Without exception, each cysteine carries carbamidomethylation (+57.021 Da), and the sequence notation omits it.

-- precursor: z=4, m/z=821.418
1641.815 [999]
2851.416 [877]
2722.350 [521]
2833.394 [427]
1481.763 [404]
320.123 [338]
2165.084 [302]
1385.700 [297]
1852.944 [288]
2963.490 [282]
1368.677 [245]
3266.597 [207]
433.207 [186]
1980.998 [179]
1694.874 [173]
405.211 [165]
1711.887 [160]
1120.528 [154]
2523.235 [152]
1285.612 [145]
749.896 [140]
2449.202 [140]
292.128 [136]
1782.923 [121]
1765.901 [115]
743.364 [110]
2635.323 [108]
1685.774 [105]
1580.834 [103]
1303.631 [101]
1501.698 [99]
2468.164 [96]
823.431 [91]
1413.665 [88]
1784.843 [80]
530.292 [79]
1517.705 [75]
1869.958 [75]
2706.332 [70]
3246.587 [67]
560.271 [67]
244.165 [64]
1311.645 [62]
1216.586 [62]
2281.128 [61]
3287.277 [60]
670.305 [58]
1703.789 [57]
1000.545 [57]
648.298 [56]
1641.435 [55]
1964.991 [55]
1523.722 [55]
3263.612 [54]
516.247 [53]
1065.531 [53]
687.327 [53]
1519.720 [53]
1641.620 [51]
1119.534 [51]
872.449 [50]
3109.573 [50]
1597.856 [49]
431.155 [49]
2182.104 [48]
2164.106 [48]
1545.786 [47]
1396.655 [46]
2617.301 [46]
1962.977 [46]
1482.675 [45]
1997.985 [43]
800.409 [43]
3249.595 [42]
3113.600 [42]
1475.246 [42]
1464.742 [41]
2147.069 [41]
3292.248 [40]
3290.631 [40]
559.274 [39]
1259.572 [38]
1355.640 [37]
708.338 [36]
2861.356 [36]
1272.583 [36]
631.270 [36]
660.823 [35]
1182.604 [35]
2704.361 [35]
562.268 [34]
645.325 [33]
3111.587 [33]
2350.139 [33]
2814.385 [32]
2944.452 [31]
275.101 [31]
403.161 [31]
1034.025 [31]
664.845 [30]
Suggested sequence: no reliable match

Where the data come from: The analysed material came from Homo sapiens. Recorded for this sample: strain: Caco-2; material: cells. Enzyme: trypsin. Measurements were performed with Q Exactive as the instrument. Peaks come from MaxQuant's processed lists, in which most multiply charged fragments are given as 1+.